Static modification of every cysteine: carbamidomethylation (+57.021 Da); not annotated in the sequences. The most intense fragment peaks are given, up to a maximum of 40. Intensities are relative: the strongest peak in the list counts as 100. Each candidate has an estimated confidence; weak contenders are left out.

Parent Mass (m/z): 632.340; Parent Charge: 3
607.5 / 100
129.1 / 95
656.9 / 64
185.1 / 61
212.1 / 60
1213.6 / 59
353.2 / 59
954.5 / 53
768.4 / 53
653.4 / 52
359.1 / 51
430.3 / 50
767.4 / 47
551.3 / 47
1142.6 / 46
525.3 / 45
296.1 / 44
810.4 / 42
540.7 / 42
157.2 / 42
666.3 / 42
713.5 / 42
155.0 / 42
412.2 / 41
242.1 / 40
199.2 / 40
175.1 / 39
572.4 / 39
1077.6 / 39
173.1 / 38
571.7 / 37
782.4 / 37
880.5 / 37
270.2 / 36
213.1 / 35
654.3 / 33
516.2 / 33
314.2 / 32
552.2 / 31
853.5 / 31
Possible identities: {"EALGVLVAGMTAEHVLER": "near certain"}
PTMs: none
Intensity explained: 46%
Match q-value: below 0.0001
From protein: Phosphate acetyltransferase (pta, I7FWZ7)
Position in protein: 230-247
Protein's organism: Mycolicibacterium smegmatis
Measured neutral mass: 1893.998 Da
Residues the ladder does not order: E1-L3, G4-V5, V15-E17
Peak identities: y1-18 at 157.2; a2 at 173.1; y1 at 175.1; b3-18 at 296.1; b3 at 314.2; b4-18 at 353.2; y4 at 516.2; y10^2+ at 571.7; y11^2+ at 607.5; y5 at 653.4; y12^2+ at 656.9; y13^2+ at 713.5; y6 at 782.4; b9 at 810.4; y7 at 853.5; y8 at 954.5; y10 at 1142.6; y11 at 1213.6

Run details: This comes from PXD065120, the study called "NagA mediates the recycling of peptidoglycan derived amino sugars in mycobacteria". Sample: Mycolicibacterium smegmatis. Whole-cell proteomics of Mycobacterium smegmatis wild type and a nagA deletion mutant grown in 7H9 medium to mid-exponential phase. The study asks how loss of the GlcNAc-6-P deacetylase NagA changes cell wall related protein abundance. Recorded for this sample: material: whole cells; medium: Middlebrook 7H9; time: mid-exponential phase (OD600 0.8); genotype: wild type. Digestion was done with trypsin. The mass spectrometer used for acquisition was Orbitrap Fusion. Fragment tolerance: 0.5 m/z.